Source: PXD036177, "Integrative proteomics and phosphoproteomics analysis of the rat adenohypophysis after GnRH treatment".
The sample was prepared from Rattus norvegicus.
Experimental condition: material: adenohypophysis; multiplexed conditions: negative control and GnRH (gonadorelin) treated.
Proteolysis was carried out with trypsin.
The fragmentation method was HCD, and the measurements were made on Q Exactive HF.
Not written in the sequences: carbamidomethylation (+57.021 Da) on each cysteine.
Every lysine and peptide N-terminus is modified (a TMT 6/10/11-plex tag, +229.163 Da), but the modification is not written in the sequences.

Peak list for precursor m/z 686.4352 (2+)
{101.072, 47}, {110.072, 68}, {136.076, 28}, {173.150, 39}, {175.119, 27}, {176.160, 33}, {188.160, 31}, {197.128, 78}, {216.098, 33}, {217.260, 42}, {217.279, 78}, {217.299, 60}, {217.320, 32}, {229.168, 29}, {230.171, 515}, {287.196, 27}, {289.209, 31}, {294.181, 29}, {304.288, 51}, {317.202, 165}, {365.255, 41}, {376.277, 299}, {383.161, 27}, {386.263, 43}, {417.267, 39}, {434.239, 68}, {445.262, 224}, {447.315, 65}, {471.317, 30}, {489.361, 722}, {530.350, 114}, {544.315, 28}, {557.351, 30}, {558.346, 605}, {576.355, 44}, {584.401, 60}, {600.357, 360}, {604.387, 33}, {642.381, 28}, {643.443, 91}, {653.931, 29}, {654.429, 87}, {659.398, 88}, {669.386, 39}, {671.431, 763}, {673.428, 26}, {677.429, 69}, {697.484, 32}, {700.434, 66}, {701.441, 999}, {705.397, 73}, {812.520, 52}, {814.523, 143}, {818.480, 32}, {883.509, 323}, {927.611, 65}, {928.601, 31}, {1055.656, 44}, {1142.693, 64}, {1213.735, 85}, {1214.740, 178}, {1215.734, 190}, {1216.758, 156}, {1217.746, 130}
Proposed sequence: SQLIPDLK
How sure: secure
Mods: only the fixed ones
Theoretical neutral mass: 1370.8539 Da
Error: +1.4 ppm
Bonds covered: 7 of 7
Fragment matches: [(101.072, "immonium Q"), (230.171, "whole tag"), (289.209, "a1"), (317.202, "b1"), (376.277, "y1"), (417.267, "a2"), (445.262, "b2"), (489.361, "y2"), (530.350, "a3"), (558.346, "b3"), (604.387, "y3"), (671.431, "b4"), (677.429, "precursor-H2O++"), (701.441, "y4"), (814.523, "y5"), (883.509, "b6"), (927.611, "y6")]
Likely interfering peptide: QLLLDSQSQLEEAK, charge 3, m/z 687.39; its peaks: y2 447.315, b2 471.317, y3 576.355, b3 584.401, b4 697.484, y4 705.397, y5 818.480